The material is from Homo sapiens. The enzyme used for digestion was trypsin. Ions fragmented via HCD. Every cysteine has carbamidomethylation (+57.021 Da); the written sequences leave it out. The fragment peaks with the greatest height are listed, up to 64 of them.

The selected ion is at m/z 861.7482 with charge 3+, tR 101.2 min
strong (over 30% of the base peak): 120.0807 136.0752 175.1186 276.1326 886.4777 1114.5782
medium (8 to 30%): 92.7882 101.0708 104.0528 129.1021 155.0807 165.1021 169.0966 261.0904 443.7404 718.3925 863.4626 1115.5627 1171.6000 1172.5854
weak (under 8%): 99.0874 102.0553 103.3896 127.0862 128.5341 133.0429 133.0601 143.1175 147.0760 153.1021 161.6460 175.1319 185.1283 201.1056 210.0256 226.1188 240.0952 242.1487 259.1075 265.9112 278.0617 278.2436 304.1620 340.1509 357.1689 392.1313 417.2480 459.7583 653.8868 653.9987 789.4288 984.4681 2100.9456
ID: FQLQEVMMEFQGPMPAGMLIER as its M+1 isotope 0.85
PTMs: none
Explained intensity: 67%
From protein: Laminin subunit beta-3 (LAMB3, Q13751)
Residues: 114-135
Protein's organism: Homo sapiens
Residues whose order the peaks leave open: F1-Q2, L3-Q11, P13-M14, G17-L19
Peak assignments: imm Q (101.0708); imm E (102.0553); imm M (104.0528); imm F (120.0807); internal GP-CO (127.0862); internal GP (155.0807); internal PA (169.0966); y(1) (175.1186); internal PAG (226.1188); internal QL (242.1487); b(2)-NH3 (259.1075); internal ME (261.0904); b(2) (276.1326); y(2) (304.1620); internal MME (392.1313); y(3) (417.2480); y(8)²⁺ (443.7404); y(6) (718.3925); y(7) (789.4288); y(8) (886.4777); y(10) (1114.5782); y(11) (1171.6000)